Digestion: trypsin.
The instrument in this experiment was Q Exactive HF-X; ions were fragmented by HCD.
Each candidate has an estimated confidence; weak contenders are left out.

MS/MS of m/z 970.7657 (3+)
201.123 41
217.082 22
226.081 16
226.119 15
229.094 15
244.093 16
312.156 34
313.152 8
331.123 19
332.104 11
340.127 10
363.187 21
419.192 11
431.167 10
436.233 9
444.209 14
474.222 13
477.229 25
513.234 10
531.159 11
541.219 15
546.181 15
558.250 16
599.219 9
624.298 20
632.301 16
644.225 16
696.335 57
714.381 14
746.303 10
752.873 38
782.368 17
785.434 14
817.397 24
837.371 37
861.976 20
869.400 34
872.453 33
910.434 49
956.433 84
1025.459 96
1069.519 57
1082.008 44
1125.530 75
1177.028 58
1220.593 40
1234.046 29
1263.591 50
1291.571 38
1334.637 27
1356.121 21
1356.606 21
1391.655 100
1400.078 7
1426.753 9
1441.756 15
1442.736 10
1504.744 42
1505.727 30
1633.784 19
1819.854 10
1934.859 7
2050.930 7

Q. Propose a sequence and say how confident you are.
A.
- LSENNCSLDDWEIGAGHLSSSAFNSEK (confidence 99%)

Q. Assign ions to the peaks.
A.
* 201.123 = b2
* 217.082 = SE internal
* 226.081 = EN-H2O internal
* 229.094 = NN internal
* 244.093 = EN internal
* 312.156 = b3-H2O
* 331.123 = SEN internal
* 332.104 = NNC internal
* 363.187 = y3
* 444.209 = b4
* 477.229 = y4
* 541.219 = b5-NH3
* 546.181 = DDWE internal
* 558.250 = b5
* 624.298 = y5
* 632.301 = y12++
* 644.225 = b6-NH3
* 696.335 = y14++
* 752.873 = y15++
* 782.368 = y7
* 817.397 = y16++
* 869.400 = y8
* 910.434 = y17++
* 956.433 = y9
* 1025.459 = y19++
* 1069.519 = y10
* 1082.008 = y20++
* 1125.530 = y21++
* 1177.028 = y22++
* 1234.046 = y23++
* 1263.591 = y12
* 1334.637 = y13
* 1391.655 = y14
* 1504.744 = y15
* 1633.784 = y16
* 1819.854 = y17

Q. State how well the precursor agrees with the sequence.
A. Referenced to the computed m/z of 970.7664, the error is -0.7 ppm.